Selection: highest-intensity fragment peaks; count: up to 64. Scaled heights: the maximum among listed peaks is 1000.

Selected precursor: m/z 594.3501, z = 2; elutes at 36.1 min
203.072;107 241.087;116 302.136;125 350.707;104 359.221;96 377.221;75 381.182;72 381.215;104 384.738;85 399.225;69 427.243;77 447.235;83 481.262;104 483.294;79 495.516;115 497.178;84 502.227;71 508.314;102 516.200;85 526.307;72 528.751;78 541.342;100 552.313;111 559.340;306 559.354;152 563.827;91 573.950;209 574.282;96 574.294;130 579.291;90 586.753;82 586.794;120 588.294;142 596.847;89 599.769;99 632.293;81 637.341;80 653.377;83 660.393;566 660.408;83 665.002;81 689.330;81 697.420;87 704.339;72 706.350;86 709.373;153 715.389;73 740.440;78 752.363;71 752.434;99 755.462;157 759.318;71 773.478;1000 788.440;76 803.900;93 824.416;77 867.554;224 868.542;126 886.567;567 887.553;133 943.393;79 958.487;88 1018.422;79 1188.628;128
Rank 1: SDVIITPTITK
Probability correct: 90%
Other possibilities: none close
Formula: C53H94N12O18; Theoretical neutral mass: 1186.6809 Da; Precursor error: +4.0 ppm; Intensity explained: 34%; Backbone bonds with an ion: 4 of 10; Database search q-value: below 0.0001; Order taken from the database: S1-V3, P7-K11
Peak identities: b3 (302.136), y5-H2O (541.342), y5 (559.340), y6 (660.393), y7-H2O (755.462), y7 (773.478), y8 (886.567)

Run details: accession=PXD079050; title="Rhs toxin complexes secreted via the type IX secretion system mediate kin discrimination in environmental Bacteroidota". The sample under study is from Chryseobacterium nematophagum. The sample: material: culture supernatant (secreted proteins); genotype: wild type; time: overnight culture; extract: TCA precipitation. The sample was digested using trypsin. These spectra were measured on timsTOF HT.